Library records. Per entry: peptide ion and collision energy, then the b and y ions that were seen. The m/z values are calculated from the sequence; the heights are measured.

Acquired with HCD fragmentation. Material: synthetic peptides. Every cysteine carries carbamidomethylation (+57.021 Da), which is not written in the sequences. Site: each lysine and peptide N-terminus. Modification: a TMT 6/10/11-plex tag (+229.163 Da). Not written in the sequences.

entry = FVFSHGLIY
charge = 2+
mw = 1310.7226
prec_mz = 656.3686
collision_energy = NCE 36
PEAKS
295.165; 0.02 [y2]
377.239; 0.03 [b1]
424.237; 0.34 [b5^2+]
452.748; 1.00 [b6^2+]
476.307; 0.06 [b2]
509.290; 0.10 [b7^2+]
623.375; 0.13 [b3]
710.407; 0.41 [b4]
847.466; 0.02 [b5]
904.488; 0.04 [b6]

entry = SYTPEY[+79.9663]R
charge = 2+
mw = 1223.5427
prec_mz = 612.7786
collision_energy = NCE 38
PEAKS
175.119; 0.70 [y1]
317.202; 0.26 [b1]
418.149; 1.00 [y2]
480.266; 0.31 [b2]
547.191; 0.03 [y3]
581.313; 0.67 [b3]
644.244; 0.34 [y4]
745.292; 0.14 [y5]
807.409; 0.55 [b5]
908.355; 0.14 [y6]

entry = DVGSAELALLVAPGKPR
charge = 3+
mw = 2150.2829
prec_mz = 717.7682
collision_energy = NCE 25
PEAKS
175.119; 0.02 [y1]
272.172; 0.06 [y2]
345.197; 0.06 [b1]
392.256; 0.28 [y5^2+]
444.266; 0.07 [b2]
477.308; 0.13 [y7^2+]
533.850; 0.13 [y8^2+]
625.911; 0.05 [y10^2+]
682.453; 0.11 [y11^2+]
686.451; 0.07 [y4]
782.493; 0.07 [y13^2+]
783.504; 1.00 [y5]
788.399; 0.19 [b6]
854.541; 0.71 [y6]
904.054; 0.07 [y16^2+]
940.567; 0.10 [b15^2+]
953.609; 0.45 [y7]
972.520; 0.31 [b8]
1066.693; 0.19 [y8]
1085.604; 0.20 [b9]
1179.777; 0.06 [y9]
1198.688; 0.09 [b10]
1297.756; 0.05 [b11]
1368.794; 0.06 [b12]

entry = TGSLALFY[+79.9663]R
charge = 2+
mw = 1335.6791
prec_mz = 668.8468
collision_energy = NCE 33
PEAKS
175.119; 0.82 [y1]
331.218; 0.46 [b1]
388.239; 0.16 [b2]
418.149; 0.17 [y2]
475.271; 0.28 [b3]
565.217; 0.26 [y3]
588.355; 0.45 [b4]
659.393; 1.00 [b5]
678.301; 0.30 [y4]
749.338; 0.38 [y5]
772.477; 0.93 [b6]
862.422; 0.15 [y6]
919.545; 0.44 [b7]
949.454; 0.15 [y7]
1006.476; 0.44 [y8]
1162.575; 0.31 [b8]

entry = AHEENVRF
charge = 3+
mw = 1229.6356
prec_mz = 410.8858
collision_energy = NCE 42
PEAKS
166.086; 0.03 [y1]
219.637; 0.21 [b2^2+]
284.158; 0.10 [b3^2+]
301.207; 1.00 [b1]
322.187; 0.09 [y2]
348.679; 0.04 [b4^2+]
397.196; 0.02 [y6^2+]
405.701; 0.03 [b5^2+]
421.256; 0.08 [y3]
438.266; 0.48 [b2]
535.299; 0.11 [y4]
567.309; 0.04 [b3]
664.341; 0.07 [y5]
696.351; 0.01 [b4]
793.384; 0.04 [y6]

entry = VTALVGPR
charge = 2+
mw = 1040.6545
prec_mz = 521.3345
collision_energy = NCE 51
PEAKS
175.119; 0.48 [y1]
271.176; 0.05 [y5^2+]
272.172; 0.14 [y2]
329.193; 0.19 [y3]
329.239; 0.38 [b1]
428.262; 0.09 [y4]
430.286; 0.73 [b2]
501.323; 1.00 [b3]
612.383; 0.06 [y6]
614.407; 0.42 [b4]
713.430; 0.07 [y7]

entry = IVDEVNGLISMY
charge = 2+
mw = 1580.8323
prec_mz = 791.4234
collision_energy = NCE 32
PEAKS
182.081; 0.06 [y1]
313.122; 0.09 [y2]
343.254; 0.03 [b1]
400.154; 0.03 [y3]
442.323; 0.05 [b2]
557.350; 0.11 [b3]
686.392; 0.32 [b4]
785.461; 0.35 [b5]
899.504; 0.18 [b6]
956.525; 1.00 [b7]
1069.609; 0.63 [b8]
1182.693; 0.20 [b9]
1269.725; 0.06 [b10]

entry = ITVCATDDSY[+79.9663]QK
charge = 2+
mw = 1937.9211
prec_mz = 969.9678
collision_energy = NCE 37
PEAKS
343.254; 0.88 [b1]
376.276; 1.00 [y1]
444.302; 0.86 [b2]
504.334; 0.23 [y2]
543.370; 0.46 [b3]
703.401; 0.44 [b4]
747.364; 0.10 [y3]
774.438; 0.23 [b5]
834.396; 0.56 [y4]
875.486; 0.12 [b6]
949.423; 0.32 [y5]
990.513; 0.27 [b7]
1064.450; 0.11 [y6]
1105.540; 0.34 [b8]
1165.498; 0.16 [y7]
1192.572; 0.09 [b9]
1236.535; 0.13 [y8]
1396.565; 0.11 [y9]
1495.634; 0.07 [y10]
1596.681; 0.17 [y11]